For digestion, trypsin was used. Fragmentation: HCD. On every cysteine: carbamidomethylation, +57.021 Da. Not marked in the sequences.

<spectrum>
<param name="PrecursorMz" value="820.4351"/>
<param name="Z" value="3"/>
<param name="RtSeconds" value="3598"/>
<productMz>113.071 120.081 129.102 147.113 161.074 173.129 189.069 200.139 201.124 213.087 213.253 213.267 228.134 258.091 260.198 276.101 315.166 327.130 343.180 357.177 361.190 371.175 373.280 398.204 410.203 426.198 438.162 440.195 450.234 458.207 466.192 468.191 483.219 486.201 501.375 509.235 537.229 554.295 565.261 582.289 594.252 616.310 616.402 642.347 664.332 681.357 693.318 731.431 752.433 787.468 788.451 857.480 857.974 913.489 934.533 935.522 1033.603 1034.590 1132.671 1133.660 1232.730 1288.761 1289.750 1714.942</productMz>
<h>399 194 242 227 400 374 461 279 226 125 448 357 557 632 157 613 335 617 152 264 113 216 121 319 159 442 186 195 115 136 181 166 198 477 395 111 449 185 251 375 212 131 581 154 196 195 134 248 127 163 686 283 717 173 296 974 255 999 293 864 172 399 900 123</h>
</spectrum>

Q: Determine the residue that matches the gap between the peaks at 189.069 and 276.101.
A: A difference of 87.032 is observed; it matches serine (S), residue mass 87.032.

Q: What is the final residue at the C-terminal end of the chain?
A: K = lysine.

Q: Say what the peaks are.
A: 1034.590 y(9) | 935.522 y(8) | 1289.750 y(12) | 1133.660 y(10) | 857.974 y(16)^2 | 788.451 y(7) | 258.091 b(3)-H2O | 327.130 int(PDN) | 276.101 b(3) | 616.402 y(5) | 228.134 int(LN) | 486.201 b(5)-NH3 | 189.069 b(2) | 426.198 int(PDNV) | 161.074 a(2) | 501.375 y(4) | 582.289 int(PDNVGV) | 173.129 int(SL-CO) | 315.166 int(SLN) | 200.139 int(LN-CO) | 357.177 int(NLE) | 731.431 y(6) | 129.102 y(1)-H2O | 147.113 y(1) | 201.124 int(SL) | 371.175 b(4)-H2O | 483.219 int(PDNVG) | 120.081 imm F | 913.489 y(17)-H2O^2 | 1232.730 y(11) | 260.198 y(2) | 616.310 b(6) | 213.087 int(PD) | 1714.942 y(16) | 373.280 y(3)

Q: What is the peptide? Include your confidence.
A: GMSLNLEPDNVGVVVFGN(deam)DKLIK - confident